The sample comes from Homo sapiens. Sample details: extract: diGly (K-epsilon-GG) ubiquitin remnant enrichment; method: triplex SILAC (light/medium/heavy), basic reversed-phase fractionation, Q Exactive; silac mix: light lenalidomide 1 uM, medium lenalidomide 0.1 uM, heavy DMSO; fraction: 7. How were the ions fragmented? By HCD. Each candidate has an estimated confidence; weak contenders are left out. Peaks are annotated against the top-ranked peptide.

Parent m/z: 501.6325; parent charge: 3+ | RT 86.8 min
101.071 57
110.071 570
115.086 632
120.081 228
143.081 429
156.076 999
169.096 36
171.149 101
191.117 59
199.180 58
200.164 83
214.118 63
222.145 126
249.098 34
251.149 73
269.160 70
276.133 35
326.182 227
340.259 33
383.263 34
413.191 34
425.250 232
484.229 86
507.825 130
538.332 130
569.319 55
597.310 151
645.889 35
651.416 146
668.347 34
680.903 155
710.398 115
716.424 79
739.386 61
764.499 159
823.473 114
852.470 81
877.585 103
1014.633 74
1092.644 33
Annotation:
y_1 +H	156.076
y_2 +I	269.160
y_3 +G	326.182
y_4 +V	425.250
y_5 +L	538.332
y_6 +L	651.416
y_7 +L	764.499
y_8 +L	877.585
y_9 +H	1014.633
y_9^2+	507.825
y_12^2+ +AFQ	680.903
y_13^2+ +A	716.424
b_2 +AA	143.081
b_3 +A	214.118
b_7	739.386
b_8 +L	852.470
y_2-18	251.149
a_2	115.086
FQ internal	276.133
LLL internal	340.259
LLVG internal	383.263
FQH internal	413.191
AFQH internal	484.229
imm. Q	101.071
imm. H	110.071
imm. F	120.081
Sequence: AAAFQHLLLLVGIH (99%)
Mods: none
Share of listed intensity explained: 83%
Measured neutral mass: 1501.876 Da
Stretches of unproven order: F4-Q5